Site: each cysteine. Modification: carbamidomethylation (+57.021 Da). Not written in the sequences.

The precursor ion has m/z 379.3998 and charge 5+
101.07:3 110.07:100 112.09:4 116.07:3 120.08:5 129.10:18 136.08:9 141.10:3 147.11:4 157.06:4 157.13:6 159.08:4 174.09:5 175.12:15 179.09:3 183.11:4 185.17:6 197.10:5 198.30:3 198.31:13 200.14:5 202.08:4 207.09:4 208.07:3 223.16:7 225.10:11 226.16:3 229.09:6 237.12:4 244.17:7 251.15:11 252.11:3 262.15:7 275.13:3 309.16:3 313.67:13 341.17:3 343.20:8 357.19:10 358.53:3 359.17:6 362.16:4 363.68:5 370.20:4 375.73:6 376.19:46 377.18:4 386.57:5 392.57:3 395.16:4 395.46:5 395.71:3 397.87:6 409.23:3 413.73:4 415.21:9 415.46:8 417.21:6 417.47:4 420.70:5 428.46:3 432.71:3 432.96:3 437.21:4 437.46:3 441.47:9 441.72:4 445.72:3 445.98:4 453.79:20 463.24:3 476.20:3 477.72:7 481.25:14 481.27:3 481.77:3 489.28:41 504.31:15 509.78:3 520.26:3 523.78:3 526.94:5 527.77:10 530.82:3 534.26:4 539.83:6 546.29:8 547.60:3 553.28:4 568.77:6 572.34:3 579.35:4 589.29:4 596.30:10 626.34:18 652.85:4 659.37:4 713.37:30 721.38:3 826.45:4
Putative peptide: INSHHLHNNISHINSR (99%)
Calculated monoisotopic mass: 1891.9514 Da
Precursor error: +5.9 ppm
Source protein: Integrator complex subunit 6-like (INTS6L, Q5JSJ4)
Precursor neutral mass: 1891.963 Da
Marked peaks:
175.12: y1
262.15: y2
376.19: y3
489.28: y4
626.34: y5
313.67: y5 2+
713.37: y6
357.19: y6 2+
826.45: y7
413.73: y7 2+
527.77: y9 2+
596.30: y10 2+
397.87: y10 3+
652.85: y11 2+
721.38: y12 2+
481.25: y12 3+
526.94: y13 3+
589.29: b5
534.26: b9 2+
359.17: y3-NH3
200.14: a2
174.09: int NS-CO
197.10: int SH-CO
202.08: int NS
207.09: int SH-H2O
223.16: int HL-CO
225.10: int SH
229.09: int NN
251.15: int HL
252.11: int HN
275.13: int HH
362.16: int SHH
476.20: int NSHH
110.07: immonium H
112.09: immonium R-NH3

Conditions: The analysed material came from Homo sapiens. The sample: strain: HEK293; material: cells; fraction: 07. Enzyme used for proteolysis: trypsin. Fragmentation was done with HCD.